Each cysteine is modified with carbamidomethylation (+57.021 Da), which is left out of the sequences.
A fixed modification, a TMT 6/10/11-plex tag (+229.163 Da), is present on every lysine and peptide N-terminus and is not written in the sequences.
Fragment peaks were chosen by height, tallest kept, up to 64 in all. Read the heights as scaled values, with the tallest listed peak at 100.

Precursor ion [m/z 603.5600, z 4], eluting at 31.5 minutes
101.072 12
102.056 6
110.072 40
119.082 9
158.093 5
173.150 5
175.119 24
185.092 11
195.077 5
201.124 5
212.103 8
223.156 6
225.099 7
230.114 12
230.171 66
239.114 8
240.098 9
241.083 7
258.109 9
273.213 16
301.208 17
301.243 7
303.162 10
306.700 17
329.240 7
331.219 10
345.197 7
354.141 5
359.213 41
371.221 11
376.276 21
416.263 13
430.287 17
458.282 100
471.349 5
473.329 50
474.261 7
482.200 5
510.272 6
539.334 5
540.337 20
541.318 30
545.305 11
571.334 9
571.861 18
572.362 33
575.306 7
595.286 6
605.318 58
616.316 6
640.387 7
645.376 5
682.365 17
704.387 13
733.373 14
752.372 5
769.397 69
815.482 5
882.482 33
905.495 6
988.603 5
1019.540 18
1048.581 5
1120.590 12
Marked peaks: 175.119 (y1), 416.263 (y3), 545.305 (y4), 682.365 (y5), 769.397 (y6), 882.482 (y7), 1019.540 (y8), 510.272 (y8 2+), 1120.590 (y9), 359.213 (b1), 458.282 (b2), 605.318 (b3), 704.387 (b4), 158.093 (y1-NH3), 752.372 (y6-NH3), 616.316 (y10-NH3 2+), 541.318 (b3-CH4SO), 640.387 (b4-CH4SO), 331.219 (a1), 430.287 (a2), 201.124 (internal VT), 212.103 (internal TQ-H2O), 225.099 (internal SH), 230.114 (internal TQ), 239.114 (internal TH), 240.098 (internal QE-H2O), 258.109 (internal QE), 354.141 (internal SHE), 482.200 (internal SHEQ), 101.072 (immonium Q), 102.056 (immonium E), 110.072 (immonium H), 230.171 (intact tag)
Rank 1: EVM[Oxidation]VTTQEQTHISHEQIR, probability 0.99
Elemental formula: C98[13C]4H168N29[15N]O35S
Share of listed intensity explained: 66%
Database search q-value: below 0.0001
Protein: Titin (Ttn, A2ASS6)
Protein positions: 496-513
Protein's organism: Mus musculus
Measured neutral mass: 2410.211 Da

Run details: The sample was prepared from Mus musculus. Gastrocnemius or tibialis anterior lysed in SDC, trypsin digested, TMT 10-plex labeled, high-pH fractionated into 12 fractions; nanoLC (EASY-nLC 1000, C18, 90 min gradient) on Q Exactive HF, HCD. Conditions of this sample: material: skeletal muscle. The peptides result from digestion with trypsin. Instrument: Q Exactive HF.